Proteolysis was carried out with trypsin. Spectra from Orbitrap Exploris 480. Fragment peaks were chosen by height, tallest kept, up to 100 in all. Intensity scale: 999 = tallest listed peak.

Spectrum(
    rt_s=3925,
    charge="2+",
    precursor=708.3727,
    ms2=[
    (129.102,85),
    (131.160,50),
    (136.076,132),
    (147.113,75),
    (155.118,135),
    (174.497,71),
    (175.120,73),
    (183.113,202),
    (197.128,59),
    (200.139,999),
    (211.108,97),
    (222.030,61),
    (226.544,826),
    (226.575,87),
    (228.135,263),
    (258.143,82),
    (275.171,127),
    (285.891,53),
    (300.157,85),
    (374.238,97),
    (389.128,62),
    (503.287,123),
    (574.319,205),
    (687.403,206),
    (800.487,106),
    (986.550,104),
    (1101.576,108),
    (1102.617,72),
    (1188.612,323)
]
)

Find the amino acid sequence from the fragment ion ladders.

With a charge of 2+, the precursor at m/z 708.3727 amounts to 1414.731 Da as a neutral molecule.

Starting from water plus a proton (19.018), the y series reads from the C-terminus:
y1 147.113: +128.095 = K
y2 275.171: +128.058 = Q
y3 374.238: +99.067 = V
y4 503.287: +129.049 = E
y5 574.319: +71.032 = A
y6 687.403: +113.084 = L/I
y7 800.487: +113.084 = L/I
y ion 986.550: +186.063 = possibly W, or A + D, or E + G (order not shown)
y ion 1101.576: +115.026 = D
y ion 1188.612: +87.036 = S
The gap from the last y ion to the whole peptide (MH+) is 227.13, which corresponds to possibly A + R, or L/I + N, or Q + V (order not shown)

Partial sequence: (227.13 Da)SD(186.063 Da)LLAEVQK. Read L as L or I.

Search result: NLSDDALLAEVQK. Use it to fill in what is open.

NL accounts for the 227.13 gap (calc. 227.127).
DA accounts for the 186.063 gap (calc. 186.064).
Its calculated mass is 1414.730 Da, and the precursor gives 1414.731.

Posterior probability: 99%
Interpreted peaks: [(200.14, "a2"), (1188.61, "y11"), (228.14, "b2"), (687.40, "y6"), (574.32, "y5"), (275.17, "y2"), (503.29, "y4"), (1101.58, "y10"), (800.49, "y7"), (986.55, "y9"), (374.24, "y3"), (211.11, "b2-NH3"), (129.10, "y1-H2O"), (300.16, "DAL internal"), (258.14, "y2-NH3"), (147.11, "y1"), (389.13, "SDDA internal")]